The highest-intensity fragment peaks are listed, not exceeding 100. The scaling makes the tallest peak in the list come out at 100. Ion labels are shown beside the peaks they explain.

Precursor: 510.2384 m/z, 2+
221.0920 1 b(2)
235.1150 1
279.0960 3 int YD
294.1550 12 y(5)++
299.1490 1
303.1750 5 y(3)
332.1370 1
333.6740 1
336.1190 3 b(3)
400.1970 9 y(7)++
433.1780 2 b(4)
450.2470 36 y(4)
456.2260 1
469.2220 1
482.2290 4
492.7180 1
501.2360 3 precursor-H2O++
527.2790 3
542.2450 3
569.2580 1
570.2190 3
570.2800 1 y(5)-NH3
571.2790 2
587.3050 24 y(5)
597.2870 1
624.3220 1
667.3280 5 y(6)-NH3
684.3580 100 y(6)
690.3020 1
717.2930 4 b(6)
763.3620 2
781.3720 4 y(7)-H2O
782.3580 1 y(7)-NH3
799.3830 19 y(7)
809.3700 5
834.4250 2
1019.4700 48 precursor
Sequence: GYDPHFGAR
P(correct): 0.99
Next best: none found
Modified residues: none
Mass error: +0.2 ppm
Share of listed intensity explained: 88%
Bonds covered: 5 of 8
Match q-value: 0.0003
Neutral mass: 1018.462 Da
Order not shown by the fragments: G1-Y2, G7-R9

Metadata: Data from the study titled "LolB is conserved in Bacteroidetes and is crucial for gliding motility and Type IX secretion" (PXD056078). Organism: Flavobacterium johnsoniae. Protein cleavage by trypsin. Acquisition instrument: timsTOF Pro.